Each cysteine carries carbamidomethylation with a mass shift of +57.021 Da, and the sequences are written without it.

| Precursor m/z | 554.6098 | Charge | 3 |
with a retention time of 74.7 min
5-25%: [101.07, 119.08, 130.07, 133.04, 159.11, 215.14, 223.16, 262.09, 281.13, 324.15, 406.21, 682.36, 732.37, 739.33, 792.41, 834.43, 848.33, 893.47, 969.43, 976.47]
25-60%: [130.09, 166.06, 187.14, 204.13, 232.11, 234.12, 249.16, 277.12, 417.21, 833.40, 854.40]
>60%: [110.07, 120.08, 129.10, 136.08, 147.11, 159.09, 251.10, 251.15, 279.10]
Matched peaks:
101.07  immonium Q
110.07  immonium H
129.10  y1-H2O
130.09  y1-NH3
133.04  immonium C(cam)
136.08  immonium Y
147.11  y1
159.09  immonium W
223.16  a2
251.15  b2
406.21  y3
682.36  y5
854.40  y7
969.43  y8
Top hit: LHWQKN(+0.98)GDYLCVK
ID confidence: 0.98
Close rivals: none
Chemical formula: C75H112N20O21S; Calculated monoisotopic mass: 1660.8032 Da; Mass error: +2.6 ppm; Measured neutral mass: 1660.808 Da

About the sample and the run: In terms of species, the sample is from Homo sapiens. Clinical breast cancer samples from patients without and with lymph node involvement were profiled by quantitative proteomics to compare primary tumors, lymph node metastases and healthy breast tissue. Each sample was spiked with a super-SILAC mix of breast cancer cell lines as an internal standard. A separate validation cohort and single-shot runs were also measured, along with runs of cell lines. Recorded for this sample: strain: MCF7; material: cell line. Digestion enzyme: trypsin. Tandem mass spectra were obtained by HCD.